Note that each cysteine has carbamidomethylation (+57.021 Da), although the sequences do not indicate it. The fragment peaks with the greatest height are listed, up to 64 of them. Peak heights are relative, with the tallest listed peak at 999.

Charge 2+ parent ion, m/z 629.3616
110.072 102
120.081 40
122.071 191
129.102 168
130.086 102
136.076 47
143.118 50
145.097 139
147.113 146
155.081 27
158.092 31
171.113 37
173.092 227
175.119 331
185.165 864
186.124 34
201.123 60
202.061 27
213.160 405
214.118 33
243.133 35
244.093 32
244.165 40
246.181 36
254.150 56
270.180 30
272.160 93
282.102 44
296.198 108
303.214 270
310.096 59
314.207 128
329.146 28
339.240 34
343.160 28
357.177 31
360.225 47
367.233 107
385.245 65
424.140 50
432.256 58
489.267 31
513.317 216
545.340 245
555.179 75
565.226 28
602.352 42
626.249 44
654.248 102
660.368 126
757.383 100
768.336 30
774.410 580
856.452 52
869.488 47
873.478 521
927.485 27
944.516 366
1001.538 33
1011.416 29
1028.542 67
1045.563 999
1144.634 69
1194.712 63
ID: LVTAVNDIEKR
Assignment confidence: near certain, 99%
Molecular formula: C54H96N16O18 | Precursor error: -0.2 ppm | Intensity explained: 76% | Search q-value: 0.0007 | Observed mass: 1256.709 Da
What each peak is:
143.118: int AV-CO
145.097: int TA-CO
155.081: int TA-H2O
158.092: y1-NH3
171.113: int AV
173.092: int TA
175.119: y1
185.165: a2
186.124: int VN-CO
201.123: int VT
213.160: b2
214.118: int VN
243.133: int IE
254.150: int VTA-H2O
272.160: int VTA
296.198: b3-H2O
303.214: y2
314.207: b3
329.146: int VND
343.160: int NDI
367.233: b4-H2O
385.245: b4
432.256: y3
545.340: y4
660.368: y5
757.383: y6-NH3
774.410: y6
856.452: y7-NH3
873.478: y7
927.485: y8-NH3
944.516: y8
1028.542: y9-NH3
1045.563: y9
1144.634: y10

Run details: Species in the dataset: Spodoptera frugiperda and Trichoplusia ni. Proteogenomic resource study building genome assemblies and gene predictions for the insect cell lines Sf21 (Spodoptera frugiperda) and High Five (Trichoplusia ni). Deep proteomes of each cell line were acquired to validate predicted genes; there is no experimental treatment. Peptides were produced with trypsin as the protease. Fragment peaks have been charge-reduced to 1+ wherever their charge could be determined.